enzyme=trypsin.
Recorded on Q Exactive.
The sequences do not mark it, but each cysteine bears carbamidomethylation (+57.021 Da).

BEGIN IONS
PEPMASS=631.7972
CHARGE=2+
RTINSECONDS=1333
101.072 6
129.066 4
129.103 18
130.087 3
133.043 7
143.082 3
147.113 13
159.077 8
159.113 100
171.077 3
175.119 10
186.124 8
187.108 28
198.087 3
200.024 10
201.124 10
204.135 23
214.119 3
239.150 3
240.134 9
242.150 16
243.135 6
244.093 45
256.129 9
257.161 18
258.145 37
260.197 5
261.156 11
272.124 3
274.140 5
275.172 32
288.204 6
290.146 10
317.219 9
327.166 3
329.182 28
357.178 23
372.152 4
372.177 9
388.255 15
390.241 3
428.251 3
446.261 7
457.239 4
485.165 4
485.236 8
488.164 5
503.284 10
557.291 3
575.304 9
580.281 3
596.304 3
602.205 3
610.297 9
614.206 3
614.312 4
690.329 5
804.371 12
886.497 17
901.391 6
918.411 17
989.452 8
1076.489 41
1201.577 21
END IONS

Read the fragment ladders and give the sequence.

Converting the precursor at m/z 631.7972 (2+) to neutral mass gives 1261.580 Da.

y series, reading in from the C-terminus, initial value water plus a proton (19.018):
y1 147.113: +128.095 = K
y2 204.135: +57.022 = G
y3 317.219: +113.084 = L/I
y4 446.261: +129.042 = E
y5 575.304: +129.043 = E
y6 690.329: +115.025 = D
y7 804.371: +114.042 = N
y8 918.411: +114.040 = N
y9 989.452: +71.041 = A
y10 1076.489: +87.037 = S
From: last y ion; to: whole peptide (MH+); difference: 186.10 = a gap consistent with W, or S + V

b ions: N-terminus first, starting mass one proton (1.007):
b2 187.108: +186.101 = a gap consistent with S + V
b3 274.140: +87.032 = S

That gives [186.101 Da]SANNDEELGK; these steps do not settle the rest. Any L could be I.

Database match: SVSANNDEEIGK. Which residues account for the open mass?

SV weighs 186.100, for the gap of 186.101.
The whole peptide comes to 1261.579 Da, against 1261.580 measured.

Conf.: 99%
Labelled peaks: 147.113 y1+ +K; 204.135 y2+ +G; 317.219 y3+ +I; 446.261 y4+ +E; 575.304 y5+ +E; 690.329 y6+ +D; 804.371 y7+ +N; 918.411 y8+ +N; 989.452 y9+ +A; 1076.489 y10+ +S; 187.108 b2+ +SV; 274.140 b3+ +S; 129.103 y1-H2O+; 130.087 y1-NH3+; 186.124 y2-H2O+; 428.251 y4-H2O+; 557.291 y5-H2O+; 901.391 y8-NH3+; 256.129 b3-H2O+; 327.166 b4-H2O+; 159.113 a2+; 240.134 int. VSA-H2O; 258.145 int. VSA; 372.177 int. EEI; 488.164 int. NDEE